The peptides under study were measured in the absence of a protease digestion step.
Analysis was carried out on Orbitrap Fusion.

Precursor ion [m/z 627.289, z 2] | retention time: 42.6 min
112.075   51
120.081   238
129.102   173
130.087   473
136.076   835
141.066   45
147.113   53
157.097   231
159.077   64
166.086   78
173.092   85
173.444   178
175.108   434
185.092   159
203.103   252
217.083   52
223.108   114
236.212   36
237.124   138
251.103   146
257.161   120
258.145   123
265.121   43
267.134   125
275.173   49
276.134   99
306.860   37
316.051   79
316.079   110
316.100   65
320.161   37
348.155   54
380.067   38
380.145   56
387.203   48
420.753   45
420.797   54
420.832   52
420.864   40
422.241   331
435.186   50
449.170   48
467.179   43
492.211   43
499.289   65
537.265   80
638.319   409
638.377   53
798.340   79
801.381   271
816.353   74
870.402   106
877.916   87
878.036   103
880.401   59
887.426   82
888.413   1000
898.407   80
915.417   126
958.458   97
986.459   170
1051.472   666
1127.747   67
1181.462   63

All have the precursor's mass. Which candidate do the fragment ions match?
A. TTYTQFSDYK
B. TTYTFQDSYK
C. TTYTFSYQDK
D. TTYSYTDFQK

The peptide is TTYSYTDFQK (D). b and y ions with a match: 4 for A, 4 for B, 4 for C and 9 for D.

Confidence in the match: near certain, 99%
Interpreted peaks: 888.413 y7, 136.076 immonium Y, 1051.472 y8, 130.087 y1-NH3, 175.108 a2, 638.319 y5, 422.241 y3, 801.381 y6, 203.103 b2, 120.081 immonium F, 129.102 y1-H2O, 185.092 b2-H2O, 251.103 int YS, 237.124 int TY-CO, 258.145 y2-NH3, 257.161 y2-H2O, 223.108 int YS-CO, 870.402 y7-H2O, 276.134 int FQ, 537.265 y4, 380.145 int YTD, 348.155 b3-H2O, 147.113 y1, 217.083 int TD, 435.186 b4-H2O, 275.173 y2, 265.121 int TY, 492.211 int TDFQ, 467.179 int SYTD